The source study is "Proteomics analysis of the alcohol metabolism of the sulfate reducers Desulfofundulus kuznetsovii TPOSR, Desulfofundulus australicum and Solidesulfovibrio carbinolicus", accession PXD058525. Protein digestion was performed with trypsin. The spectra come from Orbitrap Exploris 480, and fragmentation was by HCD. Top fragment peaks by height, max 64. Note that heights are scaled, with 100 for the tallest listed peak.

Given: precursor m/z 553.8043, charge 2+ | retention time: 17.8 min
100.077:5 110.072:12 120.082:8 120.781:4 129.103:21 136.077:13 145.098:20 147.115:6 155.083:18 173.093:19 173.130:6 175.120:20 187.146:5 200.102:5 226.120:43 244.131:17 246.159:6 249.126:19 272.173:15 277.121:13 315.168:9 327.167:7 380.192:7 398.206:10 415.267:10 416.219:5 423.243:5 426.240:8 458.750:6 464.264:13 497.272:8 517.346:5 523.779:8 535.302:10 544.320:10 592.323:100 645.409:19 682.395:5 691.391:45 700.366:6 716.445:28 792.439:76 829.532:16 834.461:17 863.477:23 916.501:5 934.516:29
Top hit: ATAATVGAFAAR [almost certain]
PTMs: none
Formula: C48H79N15O15
Monoisotopic mass: 1105.5880 Da
Precursor mass error: +5.5 ppm
Bonds covered: 9 of 11
Stretches of unproven order: A1-T2, F9-A10
Marked peaks:
mz,ion
120.08,imm(F)
145.10,a2
155.08,b2-18
173.09,b2
175.12,y1
226.12,b3-18
244.13,b3
246.16,y2
315.17,b4
398.21,b5-18
416.22,b5
464.26,y4
497.27,b6-18
535.30,y5
592.32,y6
691.39,y7
792.44,y8
863.48,y9
916.50,y10-18
934.52,y10